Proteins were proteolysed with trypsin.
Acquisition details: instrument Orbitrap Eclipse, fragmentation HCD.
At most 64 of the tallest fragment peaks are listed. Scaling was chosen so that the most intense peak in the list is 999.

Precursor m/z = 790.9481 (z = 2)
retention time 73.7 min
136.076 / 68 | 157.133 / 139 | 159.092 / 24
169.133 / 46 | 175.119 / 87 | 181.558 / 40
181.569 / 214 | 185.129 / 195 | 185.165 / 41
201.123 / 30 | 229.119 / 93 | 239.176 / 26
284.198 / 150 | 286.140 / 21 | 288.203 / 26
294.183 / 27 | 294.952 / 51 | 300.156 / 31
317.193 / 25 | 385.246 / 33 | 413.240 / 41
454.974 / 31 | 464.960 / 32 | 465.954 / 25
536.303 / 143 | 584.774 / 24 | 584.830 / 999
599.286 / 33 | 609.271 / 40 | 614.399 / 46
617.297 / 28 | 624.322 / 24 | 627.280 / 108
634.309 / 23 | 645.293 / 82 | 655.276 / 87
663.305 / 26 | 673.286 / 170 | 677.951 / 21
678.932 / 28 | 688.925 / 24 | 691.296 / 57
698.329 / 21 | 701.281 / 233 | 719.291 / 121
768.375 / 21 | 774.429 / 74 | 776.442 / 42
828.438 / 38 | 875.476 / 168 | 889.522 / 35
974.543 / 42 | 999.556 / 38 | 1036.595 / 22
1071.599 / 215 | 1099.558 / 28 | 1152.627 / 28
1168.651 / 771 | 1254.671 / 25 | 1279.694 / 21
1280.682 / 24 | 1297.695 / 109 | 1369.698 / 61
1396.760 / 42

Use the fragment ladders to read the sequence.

The precursor ion (m/z 790.9481, charge 2+) has a neutral mass of 1579.882 Da.

With water plus a proton (19.018) as the starting point, the y ladder from the C-terminus reads:
y1 175.119: +156.101 = R
y2 288.203: +113.084 = L/I
y 614.399: +326.196 = a gap that this step does not resolve
y 774.429: +160.030 = C(+57.02)
y 875.476: +101.047 = T
y 974.543: +99.067 = V
y 1071.599: +97.056 = P
y 1168.651: +97.052 = P
y 1297.695: +129.044 = E
y 1396.760: +99.065 = V
MH+ exceeds the last y ion by 184.13, corresponding to possibly A + L/I

b series | from N-terminus | start H+ (1.007):
b2 185.129: +184.122 = possibly A + L/I
b3 284.198: +99.069 = V
b4 413.240: +129.042 = E

Partial sequence: [184.122 Da]VEPPVTC(cam)[326.196 Da]LR. I and L are not distinguished.

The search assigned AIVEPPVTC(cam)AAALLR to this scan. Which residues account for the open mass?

184.122 Da is AI, whose residues add up to 184.121.
326.196 Da is AAAL, whose residues add up to 326.195.
Its calculated mass is 1579.876 Da, and the precursor gives 1579.882.

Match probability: 99%
Annotation: a2 157.133 | y1 175.119 | b2 185.129 | int(VT) 201.123 | int(VE) 229.119 | b3 284.198 | y2 288.203 | int(PPV) 294.183 | a4 385.246 | b4 413.240 | y10^2 536.303 | y11^2 584.830 | y6 614.399 | y7 774.429 | y8 875.476 | y9 974.543 | y10 1071.599 | y11 1168.651 | y12-H2O 1279.694 | y12 1297.695 | y13 1396.760